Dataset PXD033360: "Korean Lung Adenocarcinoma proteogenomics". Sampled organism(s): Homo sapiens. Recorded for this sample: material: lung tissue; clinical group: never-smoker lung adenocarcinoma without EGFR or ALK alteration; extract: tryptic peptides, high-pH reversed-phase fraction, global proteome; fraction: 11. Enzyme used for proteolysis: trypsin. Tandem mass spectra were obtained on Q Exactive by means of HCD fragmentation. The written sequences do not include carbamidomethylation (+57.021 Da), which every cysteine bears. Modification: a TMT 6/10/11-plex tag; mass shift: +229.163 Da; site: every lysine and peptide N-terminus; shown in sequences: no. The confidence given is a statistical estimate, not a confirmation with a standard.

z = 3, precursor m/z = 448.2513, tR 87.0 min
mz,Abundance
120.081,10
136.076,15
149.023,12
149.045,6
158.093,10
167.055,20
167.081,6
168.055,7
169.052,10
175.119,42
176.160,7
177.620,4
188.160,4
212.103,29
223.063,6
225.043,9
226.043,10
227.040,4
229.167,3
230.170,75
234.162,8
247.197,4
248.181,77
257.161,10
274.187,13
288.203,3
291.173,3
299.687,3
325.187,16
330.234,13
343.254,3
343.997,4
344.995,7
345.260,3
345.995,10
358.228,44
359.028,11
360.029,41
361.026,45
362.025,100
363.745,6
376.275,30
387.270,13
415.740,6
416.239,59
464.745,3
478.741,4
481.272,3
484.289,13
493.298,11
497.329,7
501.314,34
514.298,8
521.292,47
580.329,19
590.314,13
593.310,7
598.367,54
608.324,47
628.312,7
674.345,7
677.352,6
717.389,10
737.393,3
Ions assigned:
175.119 y1 +R
274.187 y2 +V
387.270 y3 +I
501.314 y4 +N
598.367 y5 +P
299.687 y5(2+)
358.228 b1 +Q
521.292 b2 +Y
608.324 b3 +S
478.741 b6(2+) +HPN
158.093 y1-NH3
257.161 y2-NH3
484.289 y4-NH3
291.173 y5-NH3(2+)
590.314 b3-H2O
330.234 a1
493.298 a2
580.329 a3
325.187 int. PNI
136.076 imm(Y)
230.170 intact tag
Call: QYSHPNIVR
How sure: 99%
Elemental formula: C57[13C]4H96N17[15N]O16
Calculated monoisotopic mass: 1341.7356 Da
Matched intensity: 44%
Cleavages seen: 8 of 8
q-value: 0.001
Species: Homo sapiens
Neutral mass: 1341.732 Da